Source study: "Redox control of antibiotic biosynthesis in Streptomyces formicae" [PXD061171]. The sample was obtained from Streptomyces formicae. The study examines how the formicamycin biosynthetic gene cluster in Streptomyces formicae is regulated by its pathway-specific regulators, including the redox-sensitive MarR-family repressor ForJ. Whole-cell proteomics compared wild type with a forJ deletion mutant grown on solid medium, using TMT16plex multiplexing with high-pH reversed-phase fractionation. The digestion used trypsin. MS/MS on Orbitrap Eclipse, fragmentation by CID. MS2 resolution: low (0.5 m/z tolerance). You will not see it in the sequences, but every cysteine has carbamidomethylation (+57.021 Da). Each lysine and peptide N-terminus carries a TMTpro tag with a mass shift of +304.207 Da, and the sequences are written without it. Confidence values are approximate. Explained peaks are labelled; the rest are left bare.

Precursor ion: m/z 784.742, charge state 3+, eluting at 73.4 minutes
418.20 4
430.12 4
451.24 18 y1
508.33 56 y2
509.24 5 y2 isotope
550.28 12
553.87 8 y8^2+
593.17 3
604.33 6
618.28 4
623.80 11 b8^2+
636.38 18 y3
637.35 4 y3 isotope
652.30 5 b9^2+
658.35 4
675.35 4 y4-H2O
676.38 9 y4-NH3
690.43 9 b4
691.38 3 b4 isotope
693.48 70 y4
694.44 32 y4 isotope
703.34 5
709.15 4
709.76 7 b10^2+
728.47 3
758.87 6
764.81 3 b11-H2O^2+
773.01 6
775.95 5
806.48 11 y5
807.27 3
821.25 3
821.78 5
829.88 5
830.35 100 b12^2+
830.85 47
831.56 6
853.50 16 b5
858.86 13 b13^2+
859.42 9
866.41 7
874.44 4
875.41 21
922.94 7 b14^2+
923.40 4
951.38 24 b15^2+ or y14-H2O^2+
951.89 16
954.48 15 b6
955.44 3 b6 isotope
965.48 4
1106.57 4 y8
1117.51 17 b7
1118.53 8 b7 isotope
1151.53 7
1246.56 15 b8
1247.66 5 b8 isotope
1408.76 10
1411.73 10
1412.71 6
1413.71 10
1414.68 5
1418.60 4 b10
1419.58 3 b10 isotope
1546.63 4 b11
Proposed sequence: AGAWYTYEGDQLGQGK
Estimated confidence: 0.99
Modifications: only the fixed ones
Explained intensity: 67%
Source protein: Protein RecA (recA, A0ABY3WGF8)
Location: 287-302
Protein's organism: Streptomyces formicae
Neutral mass: 2351.204 Da